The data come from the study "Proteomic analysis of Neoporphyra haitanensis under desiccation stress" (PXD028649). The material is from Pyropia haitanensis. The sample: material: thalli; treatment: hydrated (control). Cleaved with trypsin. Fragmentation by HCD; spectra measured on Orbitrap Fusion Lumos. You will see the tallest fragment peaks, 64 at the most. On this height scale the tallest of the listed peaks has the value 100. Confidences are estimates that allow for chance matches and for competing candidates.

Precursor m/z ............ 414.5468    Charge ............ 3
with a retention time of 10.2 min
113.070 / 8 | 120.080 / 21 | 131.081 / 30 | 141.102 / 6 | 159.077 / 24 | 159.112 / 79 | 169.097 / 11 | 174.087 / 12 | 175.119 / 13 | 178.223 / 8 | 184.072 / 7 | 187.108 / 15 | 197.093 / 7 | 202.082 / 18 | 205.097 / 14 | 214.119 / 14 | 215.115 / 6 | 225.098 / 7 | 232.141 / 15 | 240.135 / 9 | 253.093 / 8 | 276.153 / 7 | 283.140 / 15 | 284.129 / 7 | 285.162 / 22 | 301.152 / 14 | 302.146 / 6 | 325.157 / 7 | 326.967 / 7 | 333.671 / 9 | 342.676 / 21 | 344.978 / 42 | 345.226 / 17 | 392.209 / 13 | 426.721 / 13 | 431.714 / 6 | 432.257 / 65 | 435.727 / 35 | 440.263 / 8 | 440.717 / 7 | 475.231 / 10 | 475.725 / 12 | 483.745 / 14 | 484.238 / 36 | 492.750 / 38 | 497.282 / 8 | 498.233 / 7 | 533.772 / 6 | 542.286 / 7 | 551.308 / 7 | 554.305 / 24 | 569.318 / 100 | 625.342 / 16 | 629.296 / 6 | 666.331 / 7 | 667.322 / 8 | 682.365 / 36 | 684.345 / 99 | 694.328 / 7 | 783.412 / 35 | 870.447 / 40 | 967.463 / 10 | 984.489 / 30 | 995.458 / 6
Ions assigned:
- a2, 131.081
- b2, 159.077
- int SV-CO, 159.112
- int SV-H2O, 169.097
- int NS-CO, 174.087
- y1, 175.119
- int NS-H2O, 184.072
- int SV, 187.108
- int NS, 202.082
- int VN, 214.119
- y2-NH3, 215.115
- int HS, 225.098
- y2, 232.141
- b3-H2O, 240.135
- int DH, 253.093
- y5-H2O++, 276.153
- int SVN-H2O, 283.140
- y5++, 285.162
- int SVN, 301.152
- y6-H2O++, 333.671
- y6++, 342.676
- y3, 345.226
- y7++, 392.209
- y8-H2O++, 426.721
- y4, 432.257
- y8++, 435.727
- y9-H2O++, 483.745
- y9-NH3++, 484.238
- y9++, 492.750
- y10-NH3++, 533.772
- y10++, 542.286
- y5-H2O, 551.308
- y5, 569.318
- y6-H2O, 666.331
- y6-NH3, 667.322
- y6, 684.345
- y7, 783.412
- y8, 870.447
- y9-NH3, 967.463
- y9, 984.489
Interpretation: ASVNSVDHSIGR (prob. 0.99)
Mods: none
Formula: C50H84N18O19
Theoretical neutral mass: 1240.6160 Da
Error: +2.1 ppm
Cleavages seen: 10 of 11
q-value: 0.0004
Measured neutral mass: 1240.619 Da
Probable second peptide in the scan: FGAGGPAPR/2 at m/z 415.22, with b2 205.097, y4 440.263, y5 497.282, y6 554.305, y7 625.342, y8 682.365